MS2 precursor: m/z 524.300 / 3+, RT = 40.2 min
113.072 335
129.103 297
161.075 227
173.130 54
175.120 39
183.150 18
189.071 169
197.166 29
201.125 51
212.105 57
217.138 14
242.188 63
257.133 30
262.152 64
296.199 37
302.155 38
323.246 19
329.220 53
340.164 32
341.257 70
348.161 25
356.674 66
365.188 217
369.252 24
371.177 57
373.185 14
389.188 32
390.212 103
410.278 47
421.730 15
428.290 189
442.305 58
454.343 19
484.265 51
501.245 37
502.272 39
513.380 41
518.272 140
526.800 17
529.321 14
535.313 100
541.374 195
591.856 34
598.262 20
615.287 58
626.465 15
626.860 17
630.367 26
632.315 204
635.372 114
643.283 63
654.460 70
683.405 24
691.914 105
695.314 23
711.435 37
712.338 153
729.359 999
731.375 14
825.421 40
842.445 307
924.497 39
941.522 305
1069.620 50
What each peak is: 842.45 = y7, 941.52 = y8, 161.08 = a2, 365.19 = y6²⁺, 632.32 = y5, 428.29 = SLKV internal, 189.07 = b2, 712.34 = y6-NH3, 518.27 = y4, 635.37 = y11²⁺, 691.91 = y12²⁺, 390.21 = y3, 535.31 = y9²⁺, 341.26 = LKV internal, 356.67 = y6-NH3²⁺, 262.15 = y2, 242.19 = LK internal, 615.29 = y5-NH3, 442.31 = ISLK internal, 212.11 = PN internal, 371.18 = b4-H2O, 173.13 = IS-CO internal, 329.22 = SLK internal, 201.13 = IS internal, 484.27 = b5-H2O, 1069.62 = y9, 825.42 = y7-NH3, 175.12 = y1, 502.27 = b5, 924.50 = y8-NH3, 302.16 = b3, 501.25 = y4-NH3, 591.86 = y10²⁺, 340.16 = PNQ internal, 389.19 = b4, 630.37 = b6, 683.41 = y12-NH3²⁺, 454.34 = LKVI internal, 526.80 = y9-NH3²⁺, 626.86 = y11-NH3²⁺, 421.73 = y7²⁺, 373.19 = y3-NH3
Possible peptides:
1) GMISLKVIPNQQSR | confident, 99%
Monoisotopic mass: 1569.8661 Da | From protein: 55 kDa erythrocyte membrane protein (MPP1, Q00013) | Protein positions: 142-155 | Organism: Homo sapiens

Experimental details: Taxonomy: Homo sapiens. The digesting enzyme was trypsin. The peptide ions were fragmented by HCD.